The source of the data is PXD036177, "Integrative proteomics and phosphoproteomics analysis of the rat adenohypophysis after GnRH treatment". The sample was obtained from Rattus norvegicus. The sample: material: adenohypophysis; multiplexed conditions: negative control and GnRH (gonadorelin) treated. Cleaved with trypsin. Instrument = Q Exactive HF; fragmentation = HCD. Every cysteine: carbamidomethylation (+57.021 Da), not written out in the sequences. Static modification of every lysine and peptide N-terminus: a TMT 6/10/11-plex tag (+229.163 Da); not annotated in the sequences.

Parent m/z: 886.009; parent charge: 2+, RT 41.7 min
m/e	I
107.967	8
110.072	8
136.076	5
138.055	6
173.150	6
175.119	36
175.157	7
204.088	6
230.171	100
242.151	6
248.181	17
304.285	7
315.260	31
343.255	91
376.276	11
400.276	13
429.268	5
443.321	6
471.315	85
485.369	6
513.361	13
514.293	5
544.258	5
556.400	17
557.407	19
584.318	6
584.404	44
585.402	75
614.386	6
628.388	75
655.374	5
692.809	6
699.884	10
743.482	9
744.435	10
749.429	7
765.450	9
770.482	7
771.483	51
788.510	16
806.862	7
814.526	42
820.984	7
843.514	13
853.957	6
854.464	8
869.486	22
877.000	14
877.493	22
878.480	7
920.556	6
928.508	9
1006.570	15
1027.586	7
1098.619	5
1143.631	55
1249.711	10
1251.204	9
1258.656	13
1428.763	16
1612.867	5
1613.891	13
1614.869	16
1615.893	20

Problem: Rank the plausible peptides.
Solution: LGIDHYVASVNVVR
Assignment confidence: confident

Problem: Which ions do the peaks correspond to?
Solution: 110.072 [immonium H], 136.076 [immonium Y], 175.119 [y1], 230.171 [cleaved tag], 315.260 [a1], 343.255 [b1], 400.276 [b2], 485.369 [a3], 513.361 [b3], 514.293 [b7^2], 584.318 [b9-18^2], 628.388 [b4], 699.884 [b11^2], 744.435 [y7], 765.450 [b5], 843.514 [y8], 877.000 [precursor-18^2], 877.493 [precursor-17^2], 928.508 [b6], 1006.570 [y9], 1027.586 [b7], 1098.619 [b8], 1143.631 [y10], 1258.656 [y11], 1428.763 [y13]